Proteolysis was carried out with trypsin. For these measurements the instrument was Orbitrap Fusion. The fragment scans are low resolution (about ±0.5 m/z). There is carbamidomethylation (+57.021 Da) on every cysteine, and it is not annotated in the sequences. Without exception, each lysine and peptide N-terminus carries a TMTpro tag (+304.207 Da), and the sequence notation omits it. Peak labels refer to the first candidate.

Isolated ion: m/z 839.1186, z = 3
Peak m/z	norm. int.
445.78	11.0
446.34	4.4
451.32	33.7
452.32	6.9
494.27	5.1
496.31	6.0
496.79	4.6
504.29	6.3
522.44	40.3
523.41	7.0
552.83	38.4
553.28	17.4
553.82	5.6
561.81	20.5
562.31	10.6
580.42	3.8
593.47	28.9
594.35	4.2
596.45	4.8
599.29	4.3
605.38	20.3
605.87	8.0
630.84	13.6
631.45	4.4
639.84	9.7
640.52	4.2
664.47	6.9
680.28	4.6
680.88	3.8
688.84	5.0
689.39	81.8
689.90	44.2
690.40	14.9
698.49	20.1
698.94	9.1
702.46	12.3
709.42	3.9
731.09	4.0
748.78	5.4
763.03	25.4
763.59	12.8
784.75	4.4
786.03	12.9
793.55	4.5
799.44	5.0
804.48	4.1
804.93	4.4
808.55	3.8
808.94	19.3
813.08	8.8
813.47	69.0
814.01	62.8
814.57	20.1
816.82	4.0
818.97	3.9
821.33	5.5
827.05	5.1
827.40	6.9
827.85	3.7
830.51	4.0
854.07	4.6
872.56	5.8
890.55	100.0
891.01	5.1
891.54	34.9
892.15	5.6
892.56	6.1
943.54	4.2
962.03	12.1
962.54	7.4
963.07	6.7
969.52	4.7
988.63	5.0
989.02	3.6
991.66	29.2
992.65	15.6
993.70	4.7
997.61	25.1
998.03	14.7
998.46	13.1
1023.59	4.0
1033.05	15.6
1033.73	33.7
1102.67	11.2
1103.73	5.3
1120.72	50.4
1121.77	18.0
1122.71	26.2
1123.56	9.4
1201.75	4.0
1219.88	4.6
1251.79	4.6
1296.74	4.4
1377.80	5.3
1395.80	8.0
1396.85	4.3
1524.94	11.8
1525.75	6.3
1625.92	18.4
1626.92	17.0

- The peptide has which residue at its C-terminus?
  Lysine, written K.

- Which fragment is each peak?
  445.78 y(6)++; 451.32 y(1)+; 452.32 y(1)+ M+1; 522.44 y(2)+; 523.41 y(2)+ M+1; 593.47 y(3)+; 594.35 y(3)+ M+1; 605.38 b(10)++; 639.84 b(11)-H2O++; 664.47 y(4)+; 689.39 b(12)-H2O++; 698.49 b(12)++; 763.03 b(13)++; 793.55 y(5)+; 804.48 b(14)-H2O++; 813.47 b(14)++; 872.56 y(6)-H2O+; 890.55 y(6)+; 962.03 b(17)++; 991.66 y(7)+; 992.65 y(7)+ M+1; 997.61 b(18)++; 1023.59 b(8)+; 1033.05 b(19)++; 1102.67 y(8)-H2O+; 1120.72 y(8)+; 1121.77 y(8)+ M+1; 1122.71 b(9)+; 1123.56 b(9)+ M+1; 1201.75 y(9)-H2O+; 1219.88 y(9)+; 1296.74 b(11)+; 1377.80 b(12)-H2O+; 1395.80 b(12)+; 1396.85 b(12)+ M+1; 1524.94 b(13)+; 1525.75 b(13)+ M+1; 1625.92 b(14)+; 1626.92 b(14)+ M+1

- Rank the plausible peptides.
  * ASATAESTVSSVETPEAAAK (secure)

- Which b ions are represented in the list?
  b8, b9, b10, b11, b12, b13, b14, b17, b18 and b19.

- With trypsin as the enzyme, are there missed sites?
  The peptide contains none.

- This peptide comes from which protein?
  Adenosine 5'-monophosphoramidase HINT3 (HINT3, A0A1D5QWF7), residues 18 to 37 (other genes whose proteins hold it: 1).